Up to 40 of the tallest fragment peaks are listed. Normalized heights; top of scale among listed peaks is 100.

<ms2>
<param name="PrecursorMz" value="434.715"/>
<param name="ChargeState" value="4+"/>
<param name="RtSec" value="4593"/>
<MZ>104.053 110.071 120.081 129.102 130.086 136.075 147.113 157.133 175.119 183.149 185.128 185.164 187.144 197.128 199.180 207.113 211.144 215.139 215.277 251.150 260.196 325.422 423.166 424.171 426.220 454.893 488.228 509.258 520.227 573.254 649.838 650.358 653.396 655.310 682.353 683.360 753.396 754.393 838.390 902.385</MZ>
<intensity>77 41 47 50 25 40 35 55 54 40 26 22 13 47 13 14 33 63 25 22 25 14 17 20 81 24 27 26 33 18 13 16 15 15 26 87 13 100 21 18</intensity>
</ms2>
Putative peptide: ELMPLLHGGSQM[+15.9949]GGHR
Chance of being right: 90%
Other candidates: none
Modified residues: oxidation on M12; Chemical formula: C72H118N24O22S2; Share of listed intensity explained: 36%; Bonds covered: 6 of 15; Measured neutral mass: 1734.831 Da
Annotated peaks:
104.053,immonium M
110.071,immonium H
175.119,y1
215.139,a2
426.220,y4
454.893,y13^3
488.228,y10-CH4SO^2
509.258,b10-H2O^2
520.227,y10^2
573.254,y5
838.390,y9-CH4SO
902.385,y9

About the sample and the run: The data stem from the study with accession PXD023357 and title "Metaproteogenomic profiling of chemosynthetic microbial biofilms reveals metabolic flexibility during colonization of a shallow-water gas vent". The sample: organism: microbial mat metagenome (Epsilon- and Gammaproteobacteria); material: filamentous microbial biofilm; setting: shallow-water marine gas vent, about 3 m depth; extract: total protein, Laemmli buffer and urea, in-gel trypsin digest; method: label-free nanoLC-MS/MS, C18, Q Exactive HF, data-dependent acquisition. Protein cleavage by trypsin.